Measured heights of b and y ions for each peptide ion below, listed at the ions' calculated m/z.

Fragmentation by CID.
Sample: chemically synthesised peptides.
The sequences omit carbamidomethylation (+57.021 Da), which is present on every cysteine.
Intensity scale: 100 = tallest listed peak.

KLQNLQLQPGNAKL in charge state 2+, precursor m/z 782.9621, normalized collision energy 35
242.186 : 2 "b2"
260.197 : 3 "y2"
331.234 : 3 "y3"
364.208 : 1 "y7(2+)"
370.245 : 3 "b3"
419.761 : 1 "b7(2+)"
445.277 : 2 "y4"
484.288 : 3 "b4"
502.298 : 2 "y5"
532.317 : 1 "b9(2+)"
541.322 : 1 "y10(2+)"
597.372 : 10 "b5"
598.343 : 3 "y11(2+)"
599.351 : 100 "y6"
653.367 : 9 "b12(2+)"
662.373 : 2 "y12(2+)"
717.415 : 5 "b13(2+)"
718.915 : 3 "y13(2+)"
725.430 : 10 "b6"
727.410 : 8 "y7"
838.515 : 21 "b7"
840.494 : 14 "y8"
966.573 : 92 "b8"
968.552 : 17 "y9"
1063.626 : 2 "b9"
1081.636 : 7 "y10"
1120.647 : 3 "b10"
1195.679 : 10 "y11"
1234.690 : 7 "b11"
1305.727 : 15 "b12"
1323.738 : 5 "y12"
1433.822 : 1 "b13"
1436.822 : 4 "y13"

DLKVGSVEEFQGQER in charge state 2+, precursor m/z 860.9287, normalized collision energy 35
304.162 : 1 "y2"
350.205 : 1 "b7(2+)"
357.213 : 4 "b3"
432.220 : 2 "y3"
447.209 : 1 "y7(2+)"
456.282 : 17 "b4"
479.248 : 1 "b9(2+)"
489.242 : 11 "y4"
513.303 : 4 "b5"
600.335 : 6 "b6"
617.300 : 6 "y5"
633.291 : 1 "y11(2+)"
645.322 : 1 "b12(2+)"
682.826 : 3 "y12(2+)"
699.404 : 7 "b7"
709.352 : 1 "b13(2+)"
746.873 : 44 "y13(2+)"
764.369 : 17 "y6"
803.415 : 100 "y14(2+)"
828.446 : 12 "b8"
893.411 : 17 "y7"
957.489 : 5 "b9"
1022.454 : 38 "y8"
1104.557 : 4 "b10"
1121.522 : 13 "y9"
1208.554 : 14 "y10"
1232.616 : 6 "b11"
1265.576 : 75 "y11"
1289.637 : 1 "b12"
1364.644 : 39 "y12"
1417.696 : 2 "b13"
1492.739 : 1 "y13"
1546.738 : 3 "b14"

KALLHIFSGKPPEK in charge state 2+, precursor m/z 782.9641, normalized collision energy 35
276.155 : 1 "y2"
313.223 : 5 "b3"
373.208 : 10 "y3"
412.263 : 1 "b7(2+)"
426.307 : 17 "b4"
445.243 : 1 "y8(2+)"
470.261 : 92 "y4"
484.290 : 2 "b9(2+)"
548.337 : 6 "b10(2+)"
563.366 : 26 "b5"
570.314 : 5 "y10(2+)"
598.356 : 9 "y5"
645.390 : 4 "b12(2+)"
655.377 : 16 "y6"
676.450 : 57 "b6"
683.398 : 16 "y12(2+)"
709.911 : 45 "b13(2+)"
718.917 : 93 "y13(2+)"
742.409 : 27 "y7"
823.519 : 19 "b7"
889.478 : 60 "y8"
910.551 : 16 "b8"
967.572 : 15 "b9"
1002.562 : 36 "y9"
1095.667 : 100 "b10"
1139.621 : 42 "y10"
1192.720 : 6 "b11"
1252.705 : 10 "y11"
1289.773 : 1 "b12"
1365.789 : 2 "y12"
1418.815 : 3 "b13"
1436.826 : 2 "y13"

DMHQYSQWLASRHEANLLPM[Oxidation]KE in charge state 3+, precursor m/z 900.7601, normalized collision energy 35
276.155 : 2 "y2"
317.167 : 1 "y5(2+)"
338.131 : 1 "b5(2+)"
384.134 : 5 "b3"
423.191 : 2 "y3"
466.250 : 1 "y8(2+)"
512.192 : 6 "b4"
520.244 : 25 "y4"
538.716 : 1 "b8(2+)"
595.258 : 1 "b9(2+)"
599.300 : 1 "y10(2+)"
630.777 : 1 "b10(2+)"
633.328 : 3 "y5"
674.293 : 1 "b11(2+)"
675.255 : 5 "b5"
677.351 : 1 "y11(2+)"
720.867 : 3 "y12(2+)"
746.412 : 3 "y6"
752.344 : 3 "b12(2+)"
756.385 : 5 "y13(2+)"
762.288 : 2 "b6"
812.927 : 12 "y14(2+)"
820.873 : 5 "b13(2+)"
860.455 : 4 "y7"
885.394 : 9 "b14(2+)"
890.346 : 3 "b7"
905.967 : 1 "y15(2+)"
920.913 : 3 "b15(2+)"
931.492 : 3 "y8"
969.996 : 5 "y16(2+)"
977.934 : 12 "b16(2+)"
1013.512 : 20 "y17(2+)"
1034.476 : 36 "b17(2+)"
1060.534 : 2 "y9"
1091.018 : 100 "b18(2+)"
1095.044 : 31 "y18(2+)"
1139.545 : 3 "b19(2+)"
1159.073 : 27 "y19(2+)"
1189.510 : 3 "b9"
1197.593 : 2 "y10"
1213.062 : 3 "b20(2+)"
1227.603 : 6 "y20(2+)"
1260.547 : 2 "b10"
1277.110 : 1 "b21(2+)"
1347.579 : 1 "b11"
1353.694 : 1 "y11"
1440.726 : 1 "y12"
1503.680 : 1 "b12"
1511.763 : 1 "y13"
1624.848 : 1 "y14"
1640.739 : 1 "b13"

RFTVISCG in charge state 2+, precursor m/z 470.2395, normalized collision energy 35
236.070 : 19 "y2"
304.177 : 1 "b2"
309.192 : 7 "b5(2+)"
323.102 : 63 "y3"
352.708 : 7 "b6(2+)"
405.224 : 3 "b3"
432.723 : 31 "b7(2+)"
436.186 : 16 "y4"
504.293 : 22 "b4"
535.254 : 2 "y5"
617.377 : 100 "b5"
636.302 : 1 "y6"
704.409 : 32 "b6"
783.371 : 1 "y7"
864.440 : 1 "b7"

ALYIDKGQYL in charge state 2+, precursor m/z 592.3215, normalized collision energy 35
185.128 : 5 "b2"
295.165 : 9 "y2"
348.192 : 33 "b3"
362.187 : 5 "y6(2+)"
381.213 : 1 "b7(2+)"
418.729 : 2 "y7(2+)"
423.224 : 1 "y3"
445.243 : 7 "b8(2+)"
461.276 : 100 "b4"
480.245 : 5 "y4"
500.261 : 46 "y8(2+)"
526.774 : 90 "b9(2+)"
576.303 : 5 "b5"
608.340 : 1 "y5"
704.398 : 4 "b6"
723.367 : 52 "y6"
761.419 : 1 "b7"
836.451 : 33 "y7"
889.478 : 14 "b8"
999.515 : 25 "y8"
1052.541 : 8 "b9"